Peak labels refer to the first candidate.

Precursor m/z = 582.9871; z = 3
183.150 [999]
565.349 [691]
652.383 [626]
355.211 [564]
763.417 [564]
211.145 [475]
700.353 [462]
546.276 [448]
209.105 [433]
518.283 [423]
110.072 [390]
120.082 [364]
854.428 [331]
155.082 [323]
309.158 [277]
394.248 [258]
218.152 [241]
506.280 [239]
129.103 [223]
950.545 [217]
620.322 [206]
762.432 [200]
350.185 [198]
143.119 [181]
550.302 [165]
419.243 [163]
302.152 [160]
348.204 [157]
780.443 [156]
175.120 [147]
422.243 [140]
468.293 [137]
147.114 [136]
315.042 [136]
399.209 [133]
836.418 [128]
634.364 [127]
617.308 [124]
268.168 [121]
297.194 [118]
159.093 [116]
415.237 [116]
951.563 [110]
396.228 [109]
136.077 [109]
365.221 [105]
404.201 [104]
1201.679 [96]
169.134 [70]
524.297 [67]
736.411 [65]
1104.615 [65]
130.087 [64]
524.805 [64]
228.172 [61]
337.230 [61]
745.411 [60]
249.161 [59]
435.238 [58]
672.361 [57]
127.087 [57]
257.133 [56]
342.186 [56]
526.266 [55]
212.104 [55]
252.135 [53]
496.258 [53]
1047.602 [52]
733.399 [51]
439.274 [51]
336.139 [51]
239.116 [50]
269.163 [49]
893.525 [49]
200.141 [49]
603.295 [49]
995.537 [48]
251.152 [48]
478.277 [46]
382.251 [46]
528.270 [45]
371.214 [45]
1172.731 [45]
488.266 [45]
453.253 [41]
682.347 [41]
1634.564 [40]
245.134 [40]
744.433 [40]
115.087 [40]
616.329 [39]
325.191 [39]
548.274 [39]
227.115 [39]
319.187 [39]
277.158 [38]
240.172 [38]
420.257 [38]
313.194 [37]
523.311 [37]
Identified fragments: 147.114 y1 +K; 218.152 y2 +A; 355.211 y3 +H; 468.293 y4 +L; 565.349 y5 +P; 652.383 y6 +S; 780.443 y7 +Q; 893.525 y8 +L; 950.545 y9 +G; 1047.602 y10 +P; 1104.615 y11 +G; 1201.679 y12 +P; 211.145 b2 +PL; 342.186 b3 +M; 399.209 b4 +G; 546.276 b5 +F; 700.353 b7 +PG; 854.428 b9 +PG; 129.103 y1-H2O; 130.087 y1-NH3; 200.141 y2-H2O; 634.364 y6-H2O; 762.432 y7-H2O; 763.417 y7-NH3; 528.270 b5-H2O; 682.347 b7-H2O; 836.418 b9-H2O; 183.150 a2; 371.214 a4; 518.283 a5; 672.361 a7; 127.087 int. PG-CO; 155.082 int. PG; 209.105 int. HA; 212.104 int. GPG; 245.134 int. LM; 251.152 int. LH; 252.135 int. PGP; 268.168 int. PGL; 302.152 int. LMG; 309.158 int. PGPG; 325.191 int. GPGL; 336.139 int. MGF; 348.204 int. PLH; 396.228 int. PGLQ; 419.243 int. PLHA; 422.243 int. PGPGL; 435.238 int. SPLH; 550.302 int. PGPGLQ; 110.072 imm H; 120.082 imm F
ID: PLMGFPGPGLQSPLHAK - 99%
Modified residues: none | Chemical formula: C81H127N21O20S | Theoretical neutral mass: 1745.9287 Da | Error: +6.2 ppm | From protein: Vasorin (VASN, Q6EMK4) | Protein's organism: Homo sapiens | Precursor neutral mass: 1745.939 Da | Order not fixed by the main ion series: P1-L2

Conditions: Source organism: Homo sapiens. Fragmentation: HCD.